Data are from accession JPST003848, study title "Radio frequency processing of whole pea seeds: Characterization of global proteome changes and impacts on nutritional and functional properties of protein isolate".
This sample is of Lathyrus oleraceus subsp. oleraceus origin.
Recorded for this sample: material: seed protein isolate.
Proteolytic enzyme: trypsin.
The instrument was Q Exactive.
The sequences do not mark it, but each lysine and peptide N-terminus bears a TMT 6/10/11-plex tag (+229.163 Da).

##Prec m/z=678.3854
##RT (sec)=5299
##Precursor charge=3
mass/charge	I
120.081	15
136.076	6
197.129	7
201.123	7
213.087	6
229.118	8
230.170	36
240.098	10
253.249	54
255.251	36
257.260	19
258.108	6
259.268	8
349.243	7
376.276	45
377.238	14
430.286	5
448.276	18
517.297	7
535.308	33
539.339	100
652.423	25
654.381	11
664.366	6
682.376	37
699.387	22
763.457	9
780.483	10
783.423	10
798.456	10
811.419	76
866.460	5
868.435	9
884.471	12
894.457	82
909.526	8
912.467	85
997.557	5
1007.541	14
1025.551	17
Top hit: FASFETIVEQIYK
How sure: 99%
Chemical formula: C91[13C]8H151N17[15N]2O26
Calculated monoisotopic mass: 2032.1287 Da
Precursor mass error: +2.8 ppm
Bonds covered: 12 of 12
Species: Pisum sativum
Residues the ladder does not order: none
Marked peaks: 539.339 -> y_2, 912.467 -> b_6, 894.457 -> b_6-H2O, 811.419 -> b_5, 376.276 -> y_1, 682.376 -> b_4, 230.170 -> tag ion, 535.308 -> b_3, 652.423 -> y_3, 448.276 -> b_2, 1025.551 -> b_7, 120.081 -> imm. F, 1007.541 -> b_7-H2O, 377.238 -> b_1, 884.471 -> a_6, 654.381 -> a_4, 783.423 -> a_5, 780.483 -> y_4, 240.098 -> internal-EQ-H2O, 763.457 -> y_4-NH3, 229.118 -> internal-VE, 909.526 -> y_5, 517.297 -> b_3-H2O, 349.243 -> a_1, 201.123 -> internal-VE-CO, 664.366 -> b_4-H2O, 136.076 -> imm. Y, 258.108 -> internal-EQ, 997.557 -> a_7